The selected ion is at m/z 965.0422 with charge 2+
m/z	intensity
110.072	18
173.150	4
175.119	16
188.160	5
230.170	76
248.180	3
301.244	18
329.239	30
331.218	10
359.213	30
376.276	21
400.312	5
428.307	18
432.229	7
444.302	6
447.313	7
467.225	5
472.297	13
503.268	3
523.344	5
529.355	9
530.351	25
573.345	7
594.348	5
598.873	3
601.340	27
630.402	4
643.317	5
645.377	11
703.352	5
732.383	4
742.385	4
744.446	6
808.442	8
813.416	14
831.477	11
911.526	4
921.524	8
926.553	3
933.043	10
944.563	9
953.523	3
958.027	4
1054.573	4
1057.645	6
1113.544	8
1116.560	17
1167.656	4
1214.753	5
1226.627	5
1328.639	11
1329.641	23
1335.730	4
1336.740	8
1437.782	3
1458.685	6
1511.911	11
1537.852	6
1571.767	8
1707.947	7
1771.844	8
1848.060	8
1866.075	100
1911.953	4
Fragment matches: 376.276 is y(1), 447.313 is y(2), 594.348 is y(3), 329.239 is b(1), 428.307 is b(2), 529.355 is b(3), 630.402 is b(4), 744.446 is b(5), 831.477 is b(6), 944.563 is b(7), 1057.645 is b(8), 1335.730 is b(10), 530.351 is y(3)-CH4SO, 645.377 is y(4)-CH4SO, 808.442 is y(5)-CH4SO, 921.524 is y(6)-CH4SO, 1336.740 is y(10)-CH4SO, 1437.782 is y(11)-CH4SO, 742.385 is y(11)-H2O 2+, 926.553 is b(7)-H2O, 301.244 is a(1), 400.312 is a(2), 933.043 is prec-CH4SO 2+, 230.170 is whole tag
Peptide: [+229.1629]-VVTTNSILYDM[+15.9949]AK[+229.1629] (near certain)
Modified residues: a TMT 6/10/11-plex tag on the N-terminus, oxidation on M11 and a TMT 6/10/11-plex tag on K13 | Chemical formula: C80[13C]8H147N17[15N]2O26S | Precursor error: +0.2 ppm | Explained intensity: 41% | Cleavages seen: 11 of 12 | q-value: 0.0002

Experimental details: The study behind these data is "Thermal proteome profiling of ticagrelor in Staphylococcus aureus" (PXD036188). Species sampled: Staphylococcus aureus. Conditions of this sample: tmt mix: ticagrelor doses and temperatures (2D thermal proteome profiling). The digestion used trypsin. Spectra were acquired on Q Exactive.